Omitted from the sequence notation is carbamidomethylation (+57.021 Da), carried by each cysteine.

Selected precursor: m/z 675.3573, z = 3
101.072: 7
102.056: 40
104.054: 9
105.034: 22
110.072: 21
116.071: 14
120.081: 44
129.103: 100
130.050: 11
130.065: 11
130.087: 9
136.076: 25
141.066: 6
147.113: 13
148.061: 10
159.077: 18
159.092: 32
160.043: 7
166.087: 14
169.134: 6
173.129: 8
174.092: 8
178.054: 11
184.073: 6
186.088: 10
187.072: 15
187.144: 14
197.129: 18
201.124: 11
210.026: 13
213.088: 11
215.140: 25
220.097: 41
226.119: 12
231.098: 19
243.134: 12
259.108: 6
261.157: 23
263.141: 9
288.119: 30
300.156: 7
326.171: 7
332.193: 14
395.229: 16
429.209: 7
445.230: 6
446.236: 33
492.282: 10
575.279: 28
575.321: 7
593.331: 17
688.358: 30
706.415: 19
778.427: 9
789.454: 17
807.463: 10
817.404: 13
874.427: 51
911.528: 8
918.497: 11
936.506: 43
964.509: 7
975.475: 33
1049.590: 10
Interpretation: KYTVTITELTGELENANK
Estimated confidence: 99%
Modified residues: none | Chemical formula: C88H146N22O32 | Intensity explained: 55% | Precursor neutral mass: 2023.050 Da
Annotation:
147.113	y1
261.157	y2
332.193	y3
446.236	y4
575.279	y5
688.358	y6
817.404	y7
874.427	y8
975.475	y9
492.282	b4
593.331	b5
706.415	b6
807.463	b7
936.506	b8
1049.590	b9
129.103	y1-H2O
130.087	y1-NH3
429.209	y4-NH3
575.321	b5-H2O
789.454	b7-H2O
395.229	b7-H2O++
918.497	b8-H2O
288.119	TGE internal
300.156	GEL internal
445.230	TITE internal
102.056	imm(E)
136.076	imm(Y)

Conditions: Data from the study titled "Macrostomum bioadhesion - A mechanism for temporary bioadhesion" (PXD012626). The sample was prepared from Macrostomum lignano. Experimental condition: strain: DV1; material: tail tissue; extract: deglycosylated. Protein cleavage by Lys-N. Which instrument and fragmentation? Q Exactive and HCD.